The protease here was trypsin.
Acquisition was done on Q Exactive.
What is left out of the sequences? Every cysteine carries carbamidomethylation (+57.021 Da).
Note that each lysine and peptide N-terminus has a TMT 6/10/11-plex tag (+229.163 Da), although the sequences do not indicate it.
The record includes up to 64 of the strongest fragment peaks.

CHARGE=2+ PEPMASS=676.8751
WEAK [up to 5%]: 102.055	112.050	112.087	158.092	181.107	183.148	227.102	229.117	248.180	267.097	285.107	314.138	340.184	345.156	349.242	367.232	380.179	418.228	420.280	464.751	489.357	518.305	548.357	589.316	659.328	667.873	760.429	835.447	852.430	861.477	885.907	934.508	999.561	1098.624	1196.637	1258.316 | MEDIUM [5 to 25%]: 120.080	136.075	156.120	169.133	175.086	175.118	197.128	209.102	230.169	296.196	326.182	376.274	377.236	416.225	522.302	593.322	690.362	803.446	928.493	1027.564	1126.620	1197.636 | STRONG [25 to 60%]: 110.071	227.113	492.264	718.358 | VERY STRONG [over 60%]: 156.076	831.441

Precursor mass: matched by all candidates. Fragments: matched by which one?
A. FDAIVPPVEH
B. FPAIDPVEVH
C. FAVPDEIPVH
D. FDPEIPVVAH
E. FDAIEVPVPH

D
b and y ion matches: 4 for A, 3 for B, 3 for C, 13 for D and 4 for E.

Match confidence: almost certain, 99%
Ion assignments: 102.06: Imm-E, 110.07: Imm-H, 120.08: Imm-F, 156.08: y1+, 169.13: int(PV-CO), 197.13: int(PV), 209.10: y2-H2O+, 227.10: int(PE), 227.11: y2+, 230.17: whole tag, 296.20: int(PVV), 326.18: y3+, 340.18: int(PEI), 349.24: a1+, 367.23: int(PVVA), 377.24: b1+, 492.26: b2+, 522.30: y5+, 589.32: b3+, 690.36: a4+, 718.36: b4+, 803.45: a5+, 831.44: b5+, 861.48: y8+, 928.49: b6+, 999.56: a7+, 1027.56: b7+, 1126.62: b8+